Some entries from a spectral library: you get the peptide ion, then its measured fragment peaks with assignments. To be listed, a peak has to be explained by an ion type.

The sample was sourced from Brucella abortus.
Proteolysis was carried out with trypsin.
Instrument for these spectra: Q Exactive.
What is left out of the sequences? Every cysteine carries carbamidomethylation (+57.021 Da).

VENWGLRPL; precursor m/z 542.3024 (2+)
159.092=12 W immonium
171.113=2 GL internal
201.124=57 a2
226.082=7 EN-H2O internal
244.093=7 EN internal
273.135=22 NW-CO internal
301.130=9 NW internal
327.214=11 GLR internal
343.161=17 b3
358.149=3 NWG internal
362.712=9 y6-NH3^2
368.230=6 y3-NH3
385.256=20 y3
419.732=4 y7-NH3^2
484.255=4 y8-NH3^2
498.341=17 y4
513.292=5 WGLR internal
533.787=4 parent-NH3^2
555.363=100 y5
741.443=45 y6
838.454=16 y7-NH3
855.484=97 y7
966.515=8 y8-H2O
967.507=15 y8-NH3
984.530=29 y8
Assignment confidence: near certain, 99%